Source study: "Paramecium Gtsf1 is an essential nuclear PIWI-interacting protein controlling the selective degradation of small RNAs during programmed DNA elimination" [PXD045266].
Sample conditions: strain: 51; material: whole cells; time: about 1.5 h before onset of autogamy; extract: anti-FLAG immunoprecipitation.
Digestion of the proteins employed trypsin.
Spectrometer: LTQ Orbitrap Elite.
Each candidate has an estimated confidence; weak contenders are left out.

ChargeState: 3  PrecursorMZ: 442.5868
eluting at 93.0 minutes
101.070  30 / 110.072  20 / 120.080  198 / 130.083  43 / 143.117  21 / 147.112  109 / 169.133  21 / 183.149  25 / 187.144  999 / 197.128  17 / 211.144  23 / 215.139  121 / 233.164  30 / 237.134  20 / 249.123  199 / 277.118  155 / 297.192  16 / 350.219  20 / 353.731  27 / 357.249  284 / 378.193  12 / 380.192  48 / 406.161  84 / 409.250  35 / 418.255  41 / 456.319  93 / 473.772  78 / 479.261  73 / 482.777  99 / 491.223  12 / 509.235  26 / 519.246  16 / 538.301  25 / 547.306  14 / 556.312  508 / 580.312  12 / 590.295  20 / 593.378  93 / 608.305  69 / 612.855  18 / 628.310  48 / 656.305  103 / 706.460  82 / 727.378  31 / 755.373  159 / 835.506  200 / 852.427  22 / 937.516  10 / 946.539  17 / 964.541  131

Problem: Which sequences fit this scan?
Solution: {"TIFEELHVPIK": 0.99}

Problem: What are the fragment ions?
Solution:
immonium H	110.072
immonium F	120.080
y1	147.112
internal-PI-CO	183.149
a2	187.144
b2-H2O	197.128
internal-PI	211.144
b2	215.139
internal-HV	237.134
internal-FE-CO	249.123
internal-FE	277.118
y5++	297.192
internal-LHV	350.219
y6++	353.731
y3	357.249
internal-ELH	380.192
internal-FEE	406.161
y7-H2O++	409.250
y7++	418.255
y4	456.319
y8-H2O++	473.772
internal-ELHV	479.261
y8++	482.777
internal-EELH	509.235
internal-IFEE	519.246
y9-H2O++	547.306
y9++	556.312
y5	593.378
y10++	612.855
y6	706.460
y7	835.506
b7-H2O	852.427
y8-H2O	946.539
y8	964.541